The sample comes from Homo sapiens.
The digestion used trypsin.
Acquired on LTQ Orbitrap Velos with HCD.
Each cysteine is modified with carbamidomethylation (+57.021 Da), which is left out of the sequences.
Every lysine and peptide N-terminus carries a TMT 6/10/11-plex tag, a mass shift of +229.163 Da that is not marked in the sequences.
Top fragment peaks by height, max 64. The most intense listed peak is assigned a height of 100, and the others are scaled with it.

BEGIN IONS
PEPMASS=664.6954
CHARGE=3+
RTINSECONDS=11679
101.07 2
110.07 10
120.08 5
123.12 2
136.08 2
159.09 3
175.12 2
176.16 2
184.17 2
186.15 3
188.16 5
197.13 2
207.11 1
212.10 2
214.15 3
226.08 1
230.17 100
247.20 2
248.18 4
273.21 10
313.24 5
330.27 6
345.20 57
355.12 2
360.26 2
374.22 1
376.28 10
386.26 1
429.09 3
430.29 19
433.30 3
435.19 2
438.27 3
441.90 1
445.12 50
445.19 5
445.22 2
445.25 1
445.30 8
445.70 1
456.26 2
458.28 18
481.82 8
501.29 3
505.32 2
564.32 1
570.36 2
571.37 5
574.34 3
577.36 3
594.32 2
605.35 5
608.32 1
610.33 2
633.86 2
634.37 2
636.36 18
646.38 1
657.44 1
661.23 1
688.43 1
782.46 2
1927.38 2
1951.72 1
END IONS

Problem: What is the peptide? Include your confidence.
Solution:
- DLLPNVCAFPMEK 0.99

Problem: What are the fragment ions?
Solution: {"imm(F)": 120.08, "intact tag": 230.17, "b1+": 345.20, "y1+": 376.28, "a2+": 430.29, "LLPN internal": 438.27, "NVCA internal": 445.19, "b2+": 458.28, "y2+": 505.32, "b3+": 571.37, "y3+": 636.36, "b5+": 782.46}

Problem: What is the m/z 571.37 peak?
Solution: m/z 571.37 represents b3+, namely the first 3 residues (DLL), charge 1+.